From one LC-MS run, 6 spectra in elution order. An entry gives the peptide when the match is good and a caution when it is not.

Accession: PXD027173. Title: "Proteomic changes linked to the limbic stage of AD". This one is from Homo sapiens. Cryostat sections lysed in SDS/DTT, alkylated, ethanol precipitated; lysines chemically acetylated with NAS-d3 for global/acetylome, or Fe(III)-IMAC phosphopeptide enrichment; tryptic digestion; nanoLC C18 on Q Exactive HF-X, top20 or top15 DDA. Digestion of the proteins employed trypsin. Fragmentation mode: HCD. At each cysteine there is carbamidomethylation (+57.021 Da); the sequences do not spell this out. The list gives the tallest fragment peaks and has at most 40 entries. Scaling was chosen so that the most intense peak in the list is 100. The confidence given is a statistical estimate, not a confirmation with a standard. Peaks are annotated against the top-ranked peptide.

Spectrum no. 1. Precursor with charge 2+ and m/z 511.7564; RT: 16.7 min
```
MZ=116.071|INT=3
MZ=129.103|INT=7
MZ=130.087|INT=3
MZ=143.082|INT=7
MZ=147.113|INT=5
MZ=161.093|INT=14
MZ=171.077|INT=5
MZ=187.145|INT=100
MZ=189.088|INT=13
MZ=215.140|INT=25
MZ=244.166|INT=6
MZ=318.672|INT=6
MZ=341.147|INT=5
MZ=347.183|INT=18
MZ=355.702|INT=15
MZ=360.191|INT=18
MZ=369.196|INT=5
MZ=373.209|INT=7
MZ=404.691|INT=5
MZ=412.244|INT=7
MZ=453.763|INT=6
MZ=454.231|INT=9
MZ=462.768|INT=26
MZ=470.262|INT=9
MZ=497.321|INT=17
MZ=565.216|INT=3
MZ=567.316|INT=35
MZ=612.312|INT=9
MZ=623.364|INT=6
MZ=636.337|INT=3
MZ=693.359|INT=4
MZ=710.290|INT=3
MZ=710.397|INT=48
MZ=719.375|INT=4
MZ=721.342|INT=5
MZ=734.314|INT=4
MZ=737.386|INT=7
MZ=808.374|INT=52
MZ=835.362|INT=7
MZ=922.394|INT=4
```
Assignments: 147.113 y1, 244.166 y2, 497.321 y4, 721.342 y6, 808.374 y7, 404.691 y7++, 215.140 b2, 129.103 y1-H2O, 130.087 y1-NH3, 623.364 y6-H3PO4, 710.397 y7-H3PO4, 355.702 y7-H3PO4++, 412.244 y8-H3PO4++, 187.145 a2, 462.768 parent-H3PO4++
Top hit: TLSGS(ph)PRPK
Posterior probability: 99%
Competing matches: -
Chemical formula: C40H72N13O16P; Calculated mass: 1021.4958 Da; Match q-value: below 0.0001; Source protein: CDK5 and ABL1 enzyme substrate 1 (CABLES1, Q8TDN4); Organism: Homo sapiens; Residues the ladder does not order: T1-L2, G4-S5, P6-R7

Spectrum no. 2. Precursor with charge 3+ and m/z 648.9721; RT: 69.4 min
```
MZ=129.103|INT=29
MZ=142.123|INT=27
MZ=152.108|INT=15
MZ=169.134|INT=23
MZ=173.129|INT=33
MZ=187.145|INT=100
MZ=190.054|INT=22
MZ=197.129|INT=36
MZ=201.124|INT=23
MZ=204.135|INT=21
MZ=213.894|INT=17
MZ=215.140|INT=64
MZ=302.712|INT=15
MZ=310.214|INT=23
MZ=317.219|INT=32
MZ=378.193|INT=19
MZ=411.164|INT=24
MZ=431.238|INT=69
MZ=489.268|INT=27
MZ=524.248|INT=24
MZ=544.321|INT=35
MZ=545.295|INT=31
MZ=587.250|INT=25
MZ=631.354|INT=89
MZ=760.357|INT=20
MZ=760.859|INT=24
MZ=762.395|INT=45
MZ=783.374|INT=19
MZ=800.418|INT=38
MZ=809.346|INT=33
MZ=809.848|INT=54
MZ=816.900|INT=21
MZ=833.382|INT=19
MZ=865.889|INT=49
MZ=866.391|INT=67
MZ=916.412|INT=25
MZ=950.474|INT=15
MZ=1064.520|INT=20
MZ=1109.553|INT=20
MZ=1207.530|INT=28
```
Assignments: 204.135 y2, 317.219 y3, 489.268 y5, 800.418 y8, 1207.530 y11, 809.346 y15++, 865.889 y16++, 916.412 y17++, 215.140 b2, 129.103 y1-H2O, 1109.553 y11-H3PO4, 760.357 y15-H3PO4++, 816.900 y16-H3PO4++, 197.129 b2-H2O, 310.214 b3-H2O, 187.145 a2, 173.129 int. LS-CO, 201.124 int. LS, 411.164 int. SEGH, 760.859 y15-H3PO4++ M+1, 809.848 y15++ M+1, 866.391 y16++ M+1
Top hit: LTLSEGHPET(ph)PVDGDLGK
Posterior probability: 90%
Competing matches: -
Chemical formula: C80H130N21O33P; Calculated mass: 1943.8878 Da; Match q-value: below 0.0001; Source protein: Protein prune homolog 2 (PRUNE2, Q8WUY3); Organism: Homo sapiens; Residues the ladder does not order: S4-H7, P8-T10, P11-D13, G14-D15, G17-K18

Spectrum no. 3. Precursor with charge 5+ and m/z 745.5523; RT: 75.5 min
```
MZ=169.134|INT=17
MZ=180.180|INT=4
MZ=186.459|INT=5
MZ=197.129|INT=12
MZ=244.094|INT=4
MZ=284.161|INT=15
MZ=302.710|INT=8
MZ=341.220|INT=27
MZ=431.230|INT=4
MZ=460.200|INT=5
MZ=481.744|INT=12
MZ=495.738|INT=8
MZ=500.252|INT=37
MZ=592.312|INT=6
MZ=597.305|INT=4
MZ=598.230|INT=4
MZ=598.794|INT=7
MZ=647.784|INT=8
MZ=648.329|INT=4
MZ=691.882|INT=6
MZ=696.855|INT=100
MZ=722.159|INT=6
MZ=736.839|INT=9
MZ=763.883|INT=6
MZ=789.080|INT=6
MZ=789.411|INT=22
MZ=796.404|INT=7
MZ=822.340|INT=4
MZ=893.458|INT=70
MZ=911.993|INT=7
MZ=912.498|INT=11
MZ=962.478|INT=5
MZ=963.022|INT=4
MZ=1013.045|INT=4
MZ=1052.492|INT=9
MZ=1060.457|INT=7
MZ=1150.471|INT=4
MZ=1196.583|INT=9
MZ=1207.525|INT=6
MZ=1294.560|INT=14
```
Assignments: 691.882 y12++, 911.993 y16++, 1013.045 y18++, 789.080 y21+++, 822.340 b8-H3PO4, 460.200 b9-H3PO4++, 912.498 y16++ M+1
Top hit: VTNHEDGS(ph)PVNEPNETTPLTEPEKLPLKEEDGK
Posterior probability: 55%
Competing matches: -

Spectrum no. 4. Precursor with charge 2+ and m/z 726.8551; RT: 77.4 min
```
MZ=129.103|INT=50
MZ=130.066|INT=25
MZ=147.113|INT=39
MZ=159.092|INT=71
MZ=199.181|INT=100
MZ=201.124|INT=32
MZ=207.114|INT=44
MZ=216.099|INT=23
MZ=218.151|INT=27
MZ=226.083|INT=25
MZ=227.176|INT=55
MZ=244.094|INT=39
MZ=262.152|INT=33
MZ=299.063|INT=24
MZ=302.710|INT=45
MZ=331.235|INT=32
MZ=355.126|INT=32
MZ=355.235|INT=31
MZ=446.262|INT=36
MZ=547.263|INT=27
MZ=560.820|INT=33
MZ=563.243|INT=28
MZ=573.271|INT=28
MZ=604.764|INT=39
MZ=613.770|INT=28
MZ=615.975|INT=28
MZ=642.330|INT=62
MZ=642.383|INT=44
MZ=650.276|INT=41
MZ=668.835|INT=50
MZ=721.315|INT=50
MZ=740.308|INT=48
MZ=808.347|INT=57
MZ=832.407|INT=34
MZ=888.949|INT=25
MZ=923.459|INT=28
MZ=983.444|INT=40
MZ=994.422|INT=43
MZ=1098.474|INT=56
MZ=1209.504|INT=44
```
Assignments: 147.113 y1, 218.151 y2, 331.235 y3, 446.262 y4, 642.383 y6, 983.444 y9, 1098.474 y10, 613.770 y11++, 227.176 b2, 355.235 b3, 129.103 y1-H2O, 201.124 y2-NH3, 1209.504 y11-NH3, 604.764 y11-H2O++, 199.181 a2
Top hit: LLQDSSS(ph)PVDLAK
Posterior probability: 70%
Competing matches: LLQDSS(ph)SPVDLAK, 15%; LLQDS(ph)SSPVDLAK, 10%
Same sequence; the site is what is uncertain.
Source protein: Nuclear receptor coactivator 2 (NCOA2, Q15596); Organism: Homo sapiens

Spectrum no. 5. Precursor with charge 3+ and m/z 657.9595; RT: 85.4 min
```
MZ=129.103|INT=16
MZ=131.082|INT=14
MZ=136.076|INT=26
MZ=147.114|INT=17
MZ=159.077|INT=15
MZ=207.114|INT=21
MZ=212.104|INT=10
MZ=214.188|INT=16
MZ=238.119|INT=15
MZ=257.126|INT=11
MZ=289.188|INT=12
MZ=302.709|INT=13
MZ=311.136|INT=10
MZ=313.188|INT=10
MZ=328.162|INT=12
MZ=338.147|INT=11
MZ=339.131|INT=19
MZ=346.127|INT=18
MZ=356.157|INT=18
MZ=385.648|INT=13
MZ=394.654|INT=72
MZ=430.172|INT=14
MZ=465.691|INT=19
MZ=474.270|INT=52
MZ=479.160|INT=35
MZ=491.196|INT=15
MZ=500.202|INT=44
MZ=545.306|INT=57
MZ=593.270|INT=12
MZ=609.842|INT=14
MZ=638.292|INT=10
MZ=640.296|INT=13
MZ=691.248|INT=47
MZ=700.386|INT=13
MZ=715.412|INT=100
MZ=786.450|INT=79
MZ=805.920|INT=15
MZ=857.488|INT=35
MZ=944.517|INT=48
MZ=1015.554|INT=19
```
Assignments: 147.114 y1, 289.188 y3, 474.270 y5, 545.306 y6, 715.412 y8, 786.450 y9, 857.488 y10, 944.517 y11, 1015.554 y12, 129.103 y1-H2O, 356.157 b4-H3PO4, 691.248 b7-H3PO4, 131.082 int. AS-CO, 159.077 int. AS, 257.126 int. AGQ, 313.188 int. AAGL, 328.162 int. AGQA
Top hit: QSS(ph)APAS(ph)PAASAAGLAGQAAK
Posterior probability: 55%
Competing matches: QS(ph)SAPAS(ph)PAASAAGLAGQAAK, 45%
Same sequence; the site is what is uncertain.

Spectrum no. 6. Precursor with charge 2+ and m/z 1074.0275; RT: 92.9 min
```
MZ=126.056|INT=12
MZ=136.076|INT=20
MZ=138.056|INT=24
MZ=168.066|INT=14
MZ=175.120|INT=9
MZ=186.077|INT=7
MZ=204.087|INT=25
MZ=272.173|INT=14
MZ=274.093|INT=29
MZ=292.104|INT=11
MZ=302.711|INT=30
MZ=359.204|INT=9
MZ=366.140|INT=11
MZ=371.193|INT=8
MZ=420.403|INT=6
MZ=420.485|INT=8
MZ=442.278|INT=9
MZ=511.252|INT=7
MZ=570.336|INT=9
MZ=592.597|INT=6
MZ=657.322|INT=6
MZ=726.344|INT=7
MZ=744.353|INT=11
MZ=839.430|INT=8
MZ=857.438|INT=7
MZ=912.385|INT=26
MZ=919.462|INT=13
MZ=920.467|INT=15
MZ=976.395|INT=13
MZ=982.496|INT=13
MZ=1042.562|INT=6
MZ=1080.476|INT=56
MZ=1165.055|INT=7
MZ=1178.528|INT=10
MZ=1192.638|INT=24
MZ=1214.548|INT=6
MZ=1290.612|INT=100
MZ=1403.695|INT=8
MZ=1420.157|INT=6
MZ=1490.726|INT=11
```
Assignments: 175.120 y1, 359.204 y3, 912.385 y8, 1080.476 y10, 1290.612 y12, 1403.695 y13, 1490.726 y14, 657.322 b6, 744.353 b7, 857.438 b8, 982.496 y10-H3PO4, 1192.638 y12-H3PO4, 511.252 b5-H2O, 726.344 b7-H2O, 839.430 b8-H2O, 371.193 int. LEQ
Top hit: ALEQSQSLPLPAPTSTS(ph)PSR
Posterior probability: 60%
Competing matches: ALEQSQSLPLPAPTS(ph)TSPSR, 15%; ALEQSQSLPLPAPTST(ph)SPSR, 5%
Same sequence; the site is what is uncertain.
Source protein: Guanine nucleotide exchange factor DBS (MCF2L, O15068); Organism: Homo sapiens